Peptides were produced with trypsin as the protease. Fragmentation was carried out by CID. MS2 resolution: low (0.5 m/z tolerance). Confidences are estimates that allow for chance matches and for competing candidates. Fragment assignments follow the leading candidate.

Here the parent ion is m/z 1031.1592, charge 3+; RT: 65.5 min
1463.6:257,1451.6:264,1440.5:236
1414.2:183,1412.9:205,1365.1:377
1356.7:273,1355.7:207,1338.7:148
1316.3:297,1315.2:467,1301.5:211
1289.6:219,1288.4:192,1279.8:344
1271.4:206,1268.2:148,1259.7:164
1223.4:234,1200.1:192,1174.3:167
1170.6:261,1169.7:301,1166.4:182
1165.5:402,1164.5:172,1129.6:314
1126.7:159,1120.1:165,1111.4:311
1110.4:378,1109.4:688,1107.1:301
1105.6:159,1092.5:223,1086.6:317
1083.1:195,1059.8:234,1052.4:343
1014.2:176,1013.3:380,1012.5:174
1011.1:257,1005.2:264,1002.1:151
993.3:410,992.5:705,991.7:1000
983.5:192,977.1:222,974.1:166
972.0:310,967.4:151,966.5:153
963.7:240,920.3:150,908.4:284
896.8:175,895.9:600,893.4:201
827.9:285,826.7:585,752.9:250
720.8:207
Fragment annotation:
m/z 908.4: y8
m/z 1109.4: y10 +SN
m/z 1129.6: y21++
m/z 1268.2: y23++ +YN
m/z 920.3: b8
m/z 1288.4: b12
m/z 1451.6: b13 +Y
m/z 991.7: b18++
m/z 1165.5: b21++ +SNF
m/z 1279.8: b23++ +NN
m/z 1315.2: b24++ +A
m/z 1365.1: b25++ +V
m/z 1083.1: b20-H2O++
m/z 1355.7: b25-H2O++
m/z 1092.5: y10-NH3 or b20++
m/z 1110.4: y10 isotope
Suggested sequence: VITNQYNSPTGLYSSENISNFNNAVESK at M+1
Probability: 70%
Close rivals: VITNQYNSPTGLYSSENISN(deam)FNNAVESK [5%]
Measured neutral mass: 3090.456 Da (M+1 peak)